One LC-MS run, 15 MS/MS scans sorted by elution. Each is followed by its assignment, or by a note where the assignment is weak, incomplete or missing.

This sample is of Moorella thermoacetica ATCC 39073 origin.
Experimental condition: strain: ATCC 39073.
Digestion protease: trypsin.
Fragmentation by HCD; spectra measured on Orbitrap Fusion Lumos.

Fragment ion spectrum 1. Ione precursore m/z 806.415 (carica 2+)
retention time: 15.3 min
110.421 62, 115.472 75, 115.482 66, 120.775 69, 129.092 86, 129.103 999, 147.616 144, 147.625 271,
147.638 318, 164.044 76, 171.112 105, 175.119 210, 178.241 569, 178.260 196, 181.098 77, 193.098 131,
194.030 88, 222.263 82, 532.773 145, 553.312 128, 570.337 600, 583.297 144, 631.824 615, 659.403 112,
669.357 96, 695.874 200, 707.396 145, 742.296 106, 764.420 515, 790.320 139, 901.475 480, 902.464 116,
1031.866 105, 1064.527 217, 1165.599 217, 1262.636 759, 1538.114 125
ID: GYKPTYHGHPGQLR selected as M+1, probability 99%
Formula: C73H107N23O19
Species: Moorella thermoacetica
Interpreted peaks: y1 175.119, a2 193.098, y9++ 532.773, y5-NH3 553.312, y5 570.337, y10++ 583.297, y11++ 631.824, y12++ 695.874, y6 707.396, y7 764.420, y8 901.475, y11 1262.636

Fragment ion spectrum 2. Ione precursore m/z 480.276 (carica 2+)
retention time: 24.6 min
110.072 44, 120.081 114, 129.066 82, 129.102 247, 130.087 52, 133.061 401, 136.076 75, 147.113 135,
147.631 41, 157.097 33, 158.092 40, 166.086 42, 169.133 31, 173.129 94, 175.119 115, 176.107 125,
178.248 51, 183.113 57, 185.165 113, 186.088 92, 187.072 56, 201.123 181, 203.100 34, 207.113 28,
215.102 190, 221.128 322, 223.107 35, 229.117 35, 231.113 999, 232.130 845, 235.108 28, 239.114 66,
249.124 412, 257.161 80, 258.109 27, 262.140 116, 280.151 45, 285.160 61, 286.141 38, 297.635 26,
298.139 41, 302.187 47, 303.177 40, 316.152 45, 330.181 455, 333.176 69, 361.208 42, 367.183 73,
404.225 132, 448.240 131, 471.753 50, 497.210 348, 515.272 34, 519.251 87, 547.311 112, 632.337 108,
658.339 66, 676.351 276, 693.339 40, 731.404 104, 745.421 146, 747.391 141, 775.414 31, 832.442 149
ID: VITEEAGLK, probability 35%
Interpreted peaks: y1-H2O 129.102, y1-NH3 130.087, y1 147.113, a2 185.165, p-NH3++ 471.753, y7 747.391

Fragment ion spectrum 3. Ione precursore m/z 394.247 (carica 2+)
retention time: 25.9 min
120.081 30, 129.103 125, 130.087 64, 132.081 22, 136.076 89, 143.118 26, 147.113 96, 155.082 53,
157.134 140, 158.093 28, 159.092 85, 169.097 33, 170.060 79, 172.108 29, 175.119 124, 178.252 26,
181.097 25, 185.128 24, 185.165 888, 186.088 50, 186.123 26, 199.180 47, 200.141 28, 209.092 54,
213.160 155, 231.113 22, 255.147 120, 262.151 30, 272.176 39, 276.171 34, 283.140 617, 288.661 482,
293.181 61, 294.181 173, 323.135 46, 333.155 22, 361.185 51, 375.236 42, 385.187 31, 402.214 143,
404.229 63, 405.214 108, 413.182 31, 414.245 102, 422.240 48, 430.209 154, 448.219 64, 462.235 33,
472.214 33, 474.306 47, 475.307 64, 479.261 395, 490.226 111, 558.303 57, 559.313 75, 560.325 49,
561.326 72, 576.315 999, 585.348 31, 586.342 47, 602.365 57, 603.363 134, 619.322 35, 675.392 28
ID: AIQVLSR selected as M+1, probability 65%
Interpreted peaks: a2 157.134, y1-NH3 158.093, y1 175.119, b2 185.128, y2 262.151, y3 375.236, y4 474.306, y5 602.365, y5 13C 603.363

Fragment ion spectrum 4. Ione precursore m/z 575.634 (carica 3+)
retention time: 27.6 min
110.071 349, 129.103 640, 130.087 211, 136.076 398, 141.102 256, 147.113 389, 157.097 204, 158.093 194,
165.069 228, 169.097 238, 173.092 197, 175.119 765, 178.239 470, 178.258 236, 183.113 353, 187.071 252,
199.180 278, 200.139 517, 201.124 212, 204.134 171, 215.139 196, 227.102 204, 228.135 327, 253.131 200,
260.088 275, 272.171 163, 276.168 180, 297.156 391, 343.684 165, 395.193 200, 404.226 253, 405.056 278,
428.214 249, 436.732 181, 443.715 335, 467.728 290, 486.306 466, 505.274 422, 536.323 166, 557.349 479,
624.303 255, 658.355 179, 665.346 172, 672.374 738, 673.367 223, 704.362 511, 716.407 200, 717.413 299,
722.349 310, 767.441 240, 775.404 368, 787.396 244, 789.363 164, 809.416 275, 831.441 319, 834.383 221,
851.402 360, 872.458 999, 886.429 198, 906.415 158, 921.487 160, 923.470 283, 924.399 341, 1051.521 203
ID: QVPAPETGAPAQATGATR selected as M+2, probability 90%
Formula: C72H119N23O26
Interpreted peaks: y1-NH3 158.093, y1 175.119, a2 200.139, b2 228.135, y2 276.168, int PAQ 297.156, y7-H2O++ 343.684, int PAPE 395.193, y4 404.226, y9++ 436.732, y5 505.274, y7 704.362, y8 775.404, y9 872.458

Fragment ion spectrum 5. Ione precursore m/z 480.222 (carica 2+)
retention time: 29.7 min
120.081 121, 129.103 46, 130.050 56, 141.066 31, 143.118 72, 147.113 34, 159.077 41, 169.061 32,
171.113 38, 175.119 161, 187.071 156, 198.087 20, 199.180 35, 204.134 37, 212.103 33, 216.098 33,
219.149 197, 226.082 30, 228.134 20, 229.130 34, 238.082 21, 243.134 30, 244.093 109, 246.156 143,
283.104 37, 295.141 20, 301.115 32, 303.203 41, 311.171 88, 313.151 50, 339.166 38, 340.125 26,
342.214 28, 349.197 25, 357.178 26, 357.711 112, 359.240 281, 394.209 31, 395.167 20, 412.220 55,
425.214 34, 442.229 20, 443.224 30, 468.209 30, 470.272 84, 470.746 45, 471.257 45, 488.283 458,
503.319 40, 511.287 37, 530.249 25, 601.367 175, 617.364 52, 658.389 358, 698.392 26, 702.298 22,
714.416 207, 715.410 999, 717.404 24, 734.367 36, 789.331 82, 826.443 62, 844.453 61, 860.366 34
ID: VASGDMSHR, probability 70%
Interpreted peaks: a2 143.118, b2 171.113, y1 175.119, y7++ 395.167, y4 530.249, y6 702.298, y7 789.331, y8 860.366

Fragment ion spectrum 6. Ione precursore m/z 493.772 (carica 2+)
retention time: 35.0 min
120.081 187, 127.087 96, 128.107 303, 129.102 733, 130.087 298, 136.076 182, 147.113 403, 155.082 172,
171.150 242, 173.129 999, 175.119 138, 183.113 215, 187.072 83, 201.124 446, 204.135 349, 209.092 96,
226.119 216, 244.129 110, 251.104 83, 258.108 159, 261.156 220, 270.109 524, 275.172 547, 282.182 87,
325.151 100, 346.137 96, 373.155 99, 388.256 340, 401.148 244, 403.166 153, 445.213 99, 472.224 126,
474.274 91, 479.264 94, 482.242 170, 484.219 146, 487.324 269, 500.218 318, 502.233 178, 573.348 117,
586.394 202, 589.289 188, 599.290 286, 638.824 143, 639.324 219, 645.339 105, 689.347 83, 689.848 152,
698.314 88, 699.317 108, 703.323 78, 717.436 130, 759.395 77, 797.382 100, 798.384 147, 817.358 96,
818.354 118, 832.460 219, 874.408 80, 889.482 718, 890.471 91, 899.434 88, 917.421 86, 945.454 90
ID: PGDMVVIAGK, probability 99%
Formula: C43H75N11O13S
Interpreted peaks: a2 127.087, y1-H2O 129.102, y1-NH3 130.087, y1 147.113, b2 155.082, y2 204.135, b3 270.109, y3 275.172, a4 373.155, y4 388.256, b4 401.148, int GDMV 403.166, int DMVV 445.213, a5 472.224, y5 487.324, b5 500.218, y6 586.394, b6 599.290, y7 717.436, y8 832.460, y9 889.482

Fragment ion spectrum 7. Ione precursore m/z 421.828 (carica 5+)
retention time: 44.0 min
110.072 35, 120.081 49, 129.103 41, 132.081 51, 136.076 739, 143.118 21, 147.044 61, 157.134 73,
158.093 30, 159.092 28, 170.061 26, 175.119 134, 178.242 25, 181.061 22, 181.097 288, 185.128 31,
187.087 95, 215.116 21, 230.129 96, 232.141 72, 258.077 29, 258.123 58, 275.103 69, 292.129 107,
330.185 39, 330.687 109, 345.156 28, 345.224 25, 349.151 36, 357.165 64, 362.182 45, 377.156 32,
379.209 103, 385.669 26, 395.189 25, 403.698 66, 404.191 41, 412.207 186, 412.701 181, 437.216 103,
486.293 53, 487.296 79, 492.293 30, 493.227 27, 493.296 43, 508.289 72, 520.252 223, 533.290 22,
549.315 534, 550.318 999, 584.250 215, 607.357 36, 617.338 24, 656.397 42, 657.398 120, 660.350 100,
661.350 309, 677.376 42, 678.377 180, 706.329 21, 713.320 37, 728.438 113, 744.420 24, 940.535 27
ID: VLIHAYSDHQPVHVYLGR selected as M+1, probability 90%
Formula: C97H146N28O25
Interpreted peaks: imm. H 110.072, imm. Y 136.076, y1-NH3 158.093, y1 175.119, y2-NH3 215.116, y2 232.141, y3 345.224, y4 508.289, y5 607.357, y6 744.420, y8 940.535

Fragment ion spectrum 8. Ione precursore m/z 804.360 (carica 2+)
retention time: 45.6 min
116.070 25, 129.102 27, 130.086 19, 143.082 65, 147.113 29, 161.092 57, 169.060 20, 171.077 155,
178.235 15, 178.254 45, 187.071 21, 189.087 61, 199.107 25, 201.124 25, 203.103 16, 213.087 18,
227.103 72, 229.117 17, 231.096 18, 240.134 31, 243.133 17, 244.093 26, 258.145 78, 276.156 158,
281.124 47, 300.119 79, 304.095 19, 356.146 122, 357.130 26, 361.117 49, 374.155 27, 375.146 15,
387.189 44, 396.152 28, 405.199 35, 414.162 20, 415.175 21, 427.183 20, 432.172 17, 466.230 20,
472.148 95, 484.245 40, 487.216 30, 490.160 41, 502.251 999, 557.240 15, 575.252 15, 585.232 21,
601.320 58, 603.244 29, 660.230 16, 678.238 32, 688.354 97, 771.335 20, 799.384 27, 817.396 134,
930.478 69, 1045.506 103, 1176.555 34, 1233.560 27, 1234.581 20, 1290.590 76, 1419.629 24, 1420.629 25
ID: STEGGMDIESVPEEK, probability 99%
Formula: C65H106N16O29S
Interpreted peaks: y1-H2O 129.102, y1-NH3 130.086, y1 147.113, a2 161.092, int EG-H2O 169.060, b2-H2O 171.077, int EG 187.071, b2 189.087, int PE-CO 199.107, int DI-CO 201.124, int TE-CO 203.103, int TE-H2O 213.087, int PE 227.103, int DI 229.117, int TE 231.096, int IE 243.133, int EGG 244.093, y2-H2O 258.145, y2 276.156, b3-H2O 300.119, int GMD 304.095, int PEE 356.146, int GGMD 361.117, b4 375.146, y3-H2O 387.189, y3 405.199, b5-H2O 414.162, b5 432.172, y4-H2O 484.245, y4 502.251, y5 601.320, b7-H2O 660.230, b7 678.238, y6 688.354, y7-H2O 799.384, y7 817.396, y8 930.478, y9 1045.506, y10 1176.555, y11 1233.560, y12 1290.590, y13 1419.629, y13 13C 1420.629

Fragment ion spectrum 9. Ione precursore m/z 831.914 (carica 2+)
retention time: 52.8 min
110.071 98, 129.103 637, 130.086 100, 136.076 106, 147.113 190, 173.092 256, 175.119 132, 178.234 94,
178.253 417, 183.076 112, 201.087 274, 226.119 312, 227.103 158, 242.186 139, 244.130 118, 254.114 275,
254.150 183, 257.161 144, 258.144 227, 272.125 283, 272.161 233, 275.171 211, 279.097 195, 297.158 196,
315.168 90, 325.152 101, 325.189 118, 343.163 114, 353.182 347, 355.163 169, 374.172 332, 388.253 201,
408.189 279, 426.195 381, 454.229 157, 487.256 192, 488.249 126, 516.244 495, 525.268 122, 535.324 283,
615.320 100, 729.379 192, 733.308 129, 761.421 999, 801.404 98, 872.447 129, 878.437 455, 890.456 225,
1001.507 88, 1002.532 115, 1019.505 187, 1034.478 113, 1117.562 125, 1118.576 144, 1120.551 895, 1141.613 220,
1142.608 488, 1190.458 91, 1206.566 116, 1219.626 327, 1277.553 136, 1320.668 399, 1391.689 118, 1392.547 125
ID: EAAATVTEEPEFIQK, probability 99%
Formula: C73H115N17O27
Species: Moorella thermoacetica
Interpreted peaks: y1-H2O 129.103, y1-NH3 130.086, y1 147.113, a2 173.092, b2-H2O 183.076, b2 201.087, int EP 227.103, a3 244.130, b3-H2O 254.114, int ATV-H2O 254.150, y2-H2O 257.161, y2-NH3 258.144, b3 272.125, int ATV 272.161, y2 275.171, a4 315.168, b4-H2O 325.152, b4 343.163, int PEF 374.172, y3 388.253, b5-H2O 426.195, int PEFI 487.256, b6-H2O 525.268, y4 535.324, y6 761.421, y7-H2O 872.447, y7 890.456, y8-H2O 1001.507, y8 1019.505, y9 1120.551, y10 1219.626, y11 1320.668, y12 1391.689

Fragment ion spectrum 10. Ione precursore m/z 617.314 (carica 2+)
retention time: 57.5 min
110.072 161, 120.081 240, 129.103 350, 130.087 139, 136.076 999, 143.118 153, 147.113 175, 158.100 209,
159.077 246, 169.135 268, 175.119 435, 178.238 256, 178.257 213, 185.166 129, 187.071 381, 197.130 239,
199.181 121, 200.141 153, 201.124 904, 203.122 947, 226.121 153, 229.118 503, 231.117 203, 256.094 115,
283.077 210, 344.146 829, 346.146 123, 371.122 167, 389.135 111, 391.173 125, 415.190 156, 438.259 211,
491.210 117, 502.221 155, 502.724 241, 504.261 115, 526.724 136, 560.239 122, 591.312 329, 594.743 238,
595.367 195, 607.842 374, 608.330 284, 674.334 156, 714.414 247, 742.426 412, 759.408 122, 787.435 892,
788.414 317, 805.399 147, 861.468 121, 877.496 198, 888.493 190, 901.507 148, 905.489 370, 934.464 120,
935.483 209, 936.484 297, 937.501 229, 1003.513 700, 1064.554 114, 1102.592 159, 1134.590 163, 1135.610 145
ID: MVDTPVYLN(-nh3)AK, probability 65%
Interpreted peaks: y1-H2O 129.103, y1-NH3 130.087, imm. Y 136.076, y1 147.113, y2-H2O 200.141, y2-NH3 201.124, a2 203.122, b2 231.117, b3 346.146, y5 591.312, y7 787.435, y8 888.493, y9 1003.513, y10 1102.592

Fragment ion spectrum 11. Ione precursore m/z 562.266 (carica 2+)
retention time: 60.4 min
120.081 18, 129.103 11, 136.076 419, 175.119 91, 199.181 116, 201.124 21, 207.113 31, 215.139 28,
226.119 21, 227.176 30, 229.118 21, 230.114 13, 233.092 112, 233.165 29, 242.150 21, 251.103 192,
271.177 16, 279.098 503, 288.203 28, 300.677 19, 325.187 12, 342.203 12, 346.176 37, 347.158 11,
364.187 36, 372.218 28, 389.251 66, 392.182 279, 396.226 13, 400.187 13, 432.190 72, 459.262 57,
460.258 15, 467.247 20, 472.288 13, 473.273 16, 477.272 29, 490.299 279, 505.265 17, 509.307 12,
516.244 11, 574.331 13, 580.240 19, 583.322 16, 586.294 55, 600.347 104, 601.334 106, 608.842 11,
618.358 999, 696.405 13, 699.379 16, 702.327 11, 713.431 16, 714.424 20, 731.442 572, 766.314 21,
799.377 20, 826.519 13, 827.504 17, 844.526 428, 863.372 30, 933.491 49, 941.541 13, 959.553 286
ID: FLPWGM(ox)DGGK, probability 65%
Interpreted peaks: imm. F 120.081, y1-H2O 129.103, a2 233.165, y8++ 432.190, y6-CH4SO 516.244, y6 580.240, y7 766.314, y8-CH4SO 799.377, b7 863.372

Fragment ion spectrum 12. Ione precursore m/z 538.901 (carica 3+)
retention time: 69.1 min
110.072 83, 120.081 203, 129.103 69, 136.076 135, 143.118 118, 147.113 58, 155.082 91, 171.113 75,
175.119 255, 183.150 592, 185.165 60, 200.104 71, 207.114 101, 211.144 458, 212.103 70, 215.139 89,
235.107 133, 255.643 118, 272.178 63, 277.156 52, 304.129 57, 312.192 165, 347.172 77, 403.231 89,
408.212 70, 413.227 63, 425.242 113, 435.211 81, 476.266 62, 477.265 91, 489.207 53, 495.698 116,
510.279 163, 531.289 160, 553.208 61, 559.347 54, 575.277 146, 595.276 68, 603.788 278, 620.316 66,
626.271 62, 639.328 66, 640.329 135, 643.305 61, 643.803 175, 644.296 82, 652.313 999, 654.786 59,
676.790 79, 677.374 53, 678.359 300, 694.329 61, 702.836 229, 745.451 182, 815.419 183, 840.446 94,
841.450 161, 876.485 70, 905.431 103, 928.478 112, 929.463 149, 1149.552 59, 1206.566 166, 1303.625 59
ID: DFAILNYDDPHTR, carrying a calcium ion in place of two protons (+37.947 Da) at an undetermined site, probability 35%
Interpreted peaks: imm. H 110.072, imm. F 120.081, imm. Y 136.076, y1 175.119, y3++ 207.114, a2 235.107, y4++ 255.643, y3 413.227, y4 510.279

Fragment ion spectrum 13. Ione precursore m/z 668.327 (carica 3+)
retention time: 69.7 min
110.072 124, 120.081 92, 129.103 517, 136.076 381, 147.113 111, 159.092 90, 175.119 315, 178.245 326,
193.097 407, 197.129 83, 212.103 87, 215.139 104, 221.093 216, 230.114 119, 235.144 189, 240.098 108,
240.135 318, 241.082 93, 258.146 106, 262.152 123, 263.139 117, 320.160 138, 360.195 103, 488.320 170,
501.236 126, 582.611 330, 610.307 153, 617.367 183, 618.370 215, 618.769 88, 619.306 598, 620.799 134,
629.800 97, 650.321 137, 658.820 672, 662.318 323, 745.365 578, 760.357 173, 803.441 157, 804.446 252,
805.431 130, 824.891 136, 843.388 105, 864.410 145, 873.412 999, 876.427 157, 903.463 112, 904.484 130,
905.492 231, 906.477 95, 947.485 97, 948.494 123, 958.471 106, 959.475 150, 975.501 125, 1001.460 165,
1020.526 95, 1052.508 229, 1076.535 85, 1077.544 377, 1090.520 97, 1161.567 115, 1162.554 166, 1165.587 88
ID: EKPELVAPQLDPAWESR with a potassium ion in place of a proton (+37.956 Da); the site is not settled, probability 30%
Interpreted peaks: imm. W 159.092, y1 175.119, b2-H2O 240.135, b2 258.146, y2 262.152, y15+++ 582.611, y10++ 618.769, b11-H2O++ 620.799, b11++ 629.800, p-H2O+++ 662.318, y6 745.365, y13++ 760.357, y14++ 824.891, y15-H2O++ 864.410, y15++ 873.412, b9-NH3 975.501

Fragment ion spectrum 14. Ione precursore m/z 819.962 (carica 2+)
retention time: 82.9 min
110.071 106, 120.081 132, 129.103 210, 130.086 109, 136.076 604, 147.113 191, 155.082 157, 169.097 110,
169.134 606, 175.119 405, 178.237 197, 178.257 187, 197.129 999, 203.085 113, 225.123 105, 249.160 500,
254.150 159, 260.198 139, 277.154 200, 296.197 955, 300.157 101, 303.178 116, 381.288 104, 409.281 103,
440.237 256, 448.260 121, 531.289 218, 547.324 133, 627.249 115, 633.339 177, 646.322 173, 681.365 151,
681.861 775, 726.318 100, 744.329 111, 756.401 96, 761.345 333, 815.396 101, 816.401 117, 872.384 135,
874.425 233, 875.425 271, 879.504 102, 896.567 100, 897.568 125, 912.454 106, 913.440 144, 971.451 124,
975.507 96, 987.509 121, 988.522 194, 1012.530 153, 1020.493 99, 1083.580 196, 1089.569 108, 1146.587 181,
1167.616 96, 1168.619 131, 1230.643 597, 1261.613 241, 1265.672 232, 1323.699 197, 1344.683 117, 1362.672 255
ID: PVVLPGEEMTVQVIK, probability 75%
Interpreted peaks: y1-H2O 129.103, y1-NH3 130.086, y1 147.113, a2 169.134, b2 197.129, y2 260.198, b3 296.197, a4 381.288, b4 409.281, y11 1230.643

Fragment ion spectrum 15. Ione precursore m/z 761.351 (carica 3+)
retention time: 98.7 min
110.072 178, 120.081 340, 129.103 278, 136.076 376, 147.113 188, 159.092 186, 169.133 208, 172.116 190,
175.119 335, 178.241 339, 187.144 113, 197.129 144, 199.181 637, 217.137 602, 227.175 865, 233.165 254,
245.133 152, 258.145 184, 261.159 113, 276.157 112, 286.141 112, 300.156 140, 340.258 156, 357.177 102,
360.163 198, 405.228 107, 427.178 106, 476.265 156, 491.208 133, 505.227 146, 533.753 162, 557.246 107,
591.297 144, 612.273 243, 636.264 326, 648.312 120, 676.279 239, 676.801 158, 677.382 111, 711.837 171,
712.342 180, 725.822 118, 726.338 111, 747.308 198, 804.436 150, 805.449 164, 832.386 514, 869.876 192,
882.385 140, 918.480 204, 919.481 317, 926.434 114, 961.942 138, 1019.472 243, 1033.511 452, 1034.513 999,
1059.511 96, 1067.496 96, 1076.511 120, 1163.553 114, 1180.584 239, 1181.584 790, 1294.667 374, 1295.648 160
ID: MLDAIGVDQIEAGVPVMGGDEK + a calcium ion in place of two protons (+37.947 Da) (site open), probability 40%
Interpreted peaks: y1-H2O 129.103, y1 147.113, a2 217.137, b2 245.133, y2-H2O 258.145, y2 276.157, int LDA 300.156, int DAIG 357.177, b3 360.163, y5 505.227, y6 636.264, y8 832.386, y17++ 869.876, y18++ 926.434, y19++ 961.942, y20++ 1019.472, y11 1059.511, y21-NH3++ 1067.496